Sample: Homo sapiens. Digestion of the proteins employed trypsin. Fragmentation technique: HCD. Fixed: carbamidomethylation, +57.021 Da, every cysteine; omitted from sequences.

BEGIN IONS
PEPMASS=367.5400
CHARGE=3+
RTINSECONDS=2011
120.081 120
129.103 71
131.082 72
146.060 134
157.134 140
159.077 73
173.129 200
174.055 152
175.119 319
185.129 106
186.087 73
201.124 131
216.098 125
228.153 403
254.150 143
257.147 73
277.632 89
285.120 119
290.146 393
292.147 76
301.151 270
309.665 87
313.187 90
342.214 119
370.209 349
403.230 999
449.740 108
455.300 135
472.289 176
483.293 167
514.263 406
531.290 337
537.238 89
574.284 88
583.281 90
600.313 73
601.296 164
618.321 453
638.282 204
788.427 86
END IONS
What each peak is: 157.134 -> a2; 173.129 -> int IS-CO; 175.119 -> y1; 185.129 -> b2; 186.087 -> int QG; 201.124 -> int IS; 216.098 -> int SQ; 290.146 -> y2; 301.151 -> y5-NH3²⁺; 309.665 -> y5²⁺; 313.187 -> b3; 342.214 -> a4; 370.209 -> b4; 403.230 -> y3; 449.740 -> y8-H2O²⁺; 455.300 -> a5; 483.293 -> b5; 514.263 -> y4-NH3; 531.290 -> y4; 600.313 -> y5-H2O; 601.296 -> y5-NH3; 618.321 -> y5; 788.427 -> y7
Plausible peptides:
1) LAQGISQLDR 99%
Mods: none; Elemental formula: C46H81N15O16; Calculated mass: 1099.5986 Da; Precursor error: -0.4 ppm; Matched intensity: 71%; Source protein: Conserved oligomeric Golgi complex subunit 5 (COG5, Q9UP83); Protein positions: 95-104; Observed mass: 1099.598 Da